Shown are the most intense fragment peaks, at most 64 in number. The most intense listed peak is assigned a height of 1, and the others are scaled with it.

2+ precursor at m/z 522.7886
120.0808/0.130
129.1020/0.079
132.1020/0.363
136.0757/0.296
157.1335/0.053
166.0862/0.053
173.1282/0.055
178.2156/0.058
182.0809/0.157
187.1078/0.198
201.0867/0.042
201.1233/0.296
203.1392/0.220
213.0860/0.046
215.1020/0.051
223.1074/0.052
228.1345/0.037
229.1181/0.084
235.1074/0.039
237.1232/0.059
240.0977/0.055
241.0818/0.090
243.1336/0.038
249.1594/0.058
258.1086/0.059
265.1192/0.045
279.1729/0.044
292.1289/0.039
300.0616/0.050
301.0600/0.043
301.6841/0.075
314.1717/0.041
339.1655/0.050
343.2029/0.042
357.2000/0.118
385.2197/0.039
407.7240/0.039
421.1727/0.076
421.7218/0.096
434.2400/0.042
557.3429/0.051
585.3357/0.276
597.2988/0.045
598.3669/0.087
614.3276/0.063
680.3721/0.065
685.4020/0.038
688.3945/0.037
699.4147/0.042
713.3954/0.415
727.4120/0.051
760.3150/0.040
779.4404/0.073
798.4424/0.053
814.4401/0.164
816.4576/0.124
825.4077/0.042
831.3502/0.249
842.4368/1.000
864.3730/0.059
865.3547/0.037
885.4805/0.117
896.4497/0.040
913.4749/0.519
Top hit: DIRSIQEAL
Match confidence: 0.99
Modifications: none | Molecular formula: C44H77N13O16 | Explained intensity: 59% | Cleavages seen: 6 of 8 | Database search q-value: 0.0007 | Precursor neutral mass: 1043.563 Da | Order not fixed by the main ion series: D1-I2, S4-I5
Fragment ions: 132.1020 y1; 201.0867 int EA; 201.1233 a2; 203.1392 y2; 229.1181 b2; 240.0977 int QE-H2O; 258.1086 int QE; 314.1717 y3-H2O; 357.2000 b6++; 385.2197 b3; 421.7218 b7++; 557.3429 a5; 585.3357 b5; 685.4020 a6; 713.3954 b6; 798.4424 y7-H2O; 814.4401 a7; 816.4576 y7; 825.4077 b7-NH3; 842.4368 b7; 885.4805 a8; 896.4497 b8-NH3; 913.4749 b8

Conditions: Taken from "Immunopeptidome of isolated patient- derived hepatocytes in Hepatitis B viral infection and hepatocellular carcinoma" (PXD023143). Species of origin: Homo sapiens. Sample conditions: extract: HLA-I bound peptides (immunoprecipitation). The peptides were analyzed without enzymatic digestion. For these measurements the instrument was Orbitrap Fusion Lumos and fragmentation was done by HCD.